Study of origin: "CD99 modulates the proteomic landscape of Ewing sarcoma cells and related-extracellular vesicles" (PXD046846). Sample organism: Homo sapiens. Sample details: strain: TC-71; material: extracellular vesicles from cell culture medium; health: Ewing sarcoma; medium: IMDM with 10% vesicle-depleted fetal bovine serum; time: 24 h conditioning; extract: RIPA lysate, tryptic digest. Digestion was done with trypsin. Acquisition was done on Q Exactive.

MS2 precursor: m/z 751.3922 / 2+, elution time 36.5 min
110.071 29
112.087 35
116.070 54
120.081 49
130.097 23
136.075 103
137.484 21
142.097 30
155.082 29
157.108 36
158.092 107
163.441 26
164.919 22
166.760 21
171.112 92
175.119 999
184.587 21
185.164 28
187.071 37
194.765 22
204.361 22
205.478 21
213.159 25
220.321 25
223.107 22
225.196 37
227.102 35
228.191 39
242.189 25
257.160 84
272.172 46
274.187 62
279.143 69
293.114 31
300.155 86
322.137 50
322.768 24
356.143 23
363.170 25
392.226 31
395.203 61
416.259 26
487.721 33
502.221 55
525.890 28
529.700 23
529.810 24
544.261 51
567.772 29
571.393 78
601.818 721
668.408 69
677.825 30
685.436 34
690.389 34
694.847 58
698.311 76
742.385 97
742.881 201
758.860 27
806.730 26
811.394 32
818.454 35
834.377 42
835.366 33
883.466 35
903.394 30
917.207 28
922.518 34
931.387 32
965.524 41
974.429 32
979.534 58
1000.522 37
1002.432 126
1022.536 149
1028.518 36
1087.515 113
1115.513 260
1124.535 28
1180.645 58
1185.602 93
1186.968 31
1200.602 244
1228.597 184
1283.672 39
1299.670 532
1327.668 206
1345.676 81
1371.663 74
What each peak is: 175.119 is y1 +R, 274.187 is y2 +V, 571.393 is y5 +ALI, 685.436 is y6 +N, 1180.645 is y10, 694.847 is y12²⁺ +GE(na), 171.112 is b2 +LG, 322.137 is b3 +E(na), 931.387 is b8, 1002.432 is b9 +A, 1115.513 is b10 +L, 1228.597 is b11 +I, 1327.668 is b12 +V, 157.108 is y1-H2O, 158.092 is y1-NH3, 257.160 is y2-NH3, 668.408 is y6-NH3, 1371.663 is y12-NH3, 903.394 is a8, 974.429 is a9, 1087.515 is a10, 1200.602 is a11, 1299.670 is a12, 742.385 is precursor-H2O²⁺, 742.881 is precursor-NH3²⁺, 185.164 is int IV-CO, 213.159 is int IV, 112.087 is imm(R-NH3), 120.081 is imm(F), 136.075 is imm(Y)
Peptide: LGEYGFQNALIVR, carrying a sodium ion in place of a proton (+21.982 Da) at an undetermined site [good]
Source protein: Albumin (ALB, P02769)
Position in protein: 421-433
Measured neutral mass: 1500.770 Da